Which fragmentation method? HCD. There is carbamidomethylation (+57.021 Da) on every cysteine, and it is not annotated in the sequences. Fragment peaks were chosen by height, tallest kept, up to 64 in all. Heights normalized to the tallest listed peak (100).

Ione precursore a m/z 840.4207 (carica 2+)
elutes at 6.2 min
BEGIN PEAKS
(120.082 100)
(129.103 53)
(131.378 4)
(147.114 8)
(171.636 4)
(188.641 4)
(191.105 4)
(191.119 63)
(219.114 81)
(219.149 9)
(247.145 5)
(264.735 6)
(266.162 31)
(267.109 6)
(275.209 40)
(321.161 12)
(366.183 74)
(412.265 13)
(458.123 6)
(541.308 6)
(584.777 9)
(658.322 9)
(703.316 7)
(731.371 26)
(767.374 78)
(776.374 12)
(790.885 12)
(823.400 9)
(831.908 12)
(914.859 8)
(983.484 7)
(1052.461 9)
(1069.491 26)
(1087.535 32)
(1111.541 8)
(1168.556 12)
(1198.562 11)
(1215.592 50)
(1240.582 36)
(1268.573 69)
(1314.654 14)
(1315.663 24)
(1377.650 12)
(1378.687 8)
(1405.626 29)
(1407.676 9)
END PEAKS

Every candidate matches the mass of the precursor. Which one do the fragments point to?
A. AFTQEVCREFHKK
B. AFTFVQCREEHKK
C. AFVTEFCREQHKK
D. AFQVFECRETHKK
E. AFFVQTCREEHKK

Candidate E. Matched fragment ions of the b and y series: 9 for A, 10 for B, 9 for C, 10 for D and 14 for E.

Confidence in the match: 99%
Annotation:
120.082,imm(F)
219.114,b2+
767.374,b12++
366.183,b3+
1268.573,b10+
191.119,a2+
129.103,y1-H2O+
1215.592,y9+
275.209,y2+
1240.582,a10+
1087.535,y8+
266.162,int. HK
1405.626,b11+
731.371,y11++
1314.654,y10+
412.265,y3+
831.908,precursor-NH3++
1198.562,y9-NH3+
219.149,int. FV-CO
147.114,y1+
703.316,b11++
541.308,y4+
267.109,int. EH
247.145,int. FV